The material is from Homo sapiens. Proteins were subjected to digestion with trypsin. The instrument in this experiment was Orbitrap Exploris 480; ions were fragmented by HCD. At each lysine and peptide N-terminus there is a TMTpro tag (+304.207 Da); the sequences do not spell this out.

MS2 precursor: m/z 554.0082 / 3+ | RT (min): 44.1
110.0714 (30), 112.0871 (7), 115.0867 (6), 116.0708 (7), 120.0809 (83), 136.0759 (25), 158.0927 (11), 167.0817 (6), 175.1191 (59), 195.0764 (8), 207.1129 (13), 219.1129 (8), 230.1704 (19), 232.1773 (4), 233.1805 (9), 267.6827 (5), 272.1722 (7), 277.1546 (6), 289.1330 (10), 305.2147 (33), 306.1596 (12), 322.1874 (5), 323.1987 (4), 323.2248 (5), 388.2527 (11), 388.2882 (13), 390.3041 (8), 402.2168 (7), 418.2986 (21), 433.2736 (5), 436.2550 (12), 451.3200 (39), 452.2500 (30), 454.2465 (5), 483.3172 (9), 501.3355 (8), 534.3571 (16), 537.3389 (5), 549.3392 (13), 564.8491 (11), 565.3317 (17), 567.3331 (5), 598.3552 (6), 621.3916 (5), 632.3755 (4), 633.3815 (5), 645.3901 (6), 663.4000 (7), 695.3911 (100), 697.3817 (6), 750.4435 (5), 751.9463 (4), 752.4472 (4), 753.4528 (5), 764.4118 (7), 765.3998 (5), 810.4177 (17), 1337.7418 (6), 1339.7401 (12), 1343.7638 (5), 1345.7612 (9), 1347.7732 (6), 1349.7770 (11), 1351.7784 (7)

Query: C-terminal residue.
R = arginine.

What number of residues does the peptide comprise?
Its length is 8 residues.

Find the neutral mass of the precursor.
Computed: 1659.003 Da. Method: (m/z − 1.00728) × 3.

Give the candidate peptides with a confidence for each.
IKN(+0.98)YILMR
Certainty: 99%
Also possible: none

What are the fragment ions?
112.0871 → R-NH3 immonium
136.0759 → Y immonium
158.0927 → y1-NH3
175.1191 → y1
289.1330 → y2-NH3
305.2147 → cleaved tag
306.1596 → y2
390.3041 → a1
402.2168 → y3-NH3
418.2986 → b1
483.3172 → b3 2+
564.8491 → b4 2+
621.3916 → b5 2+
695.3911 → y5
810.4177 → y6

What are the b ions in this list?
b1, b3, b4 and b5.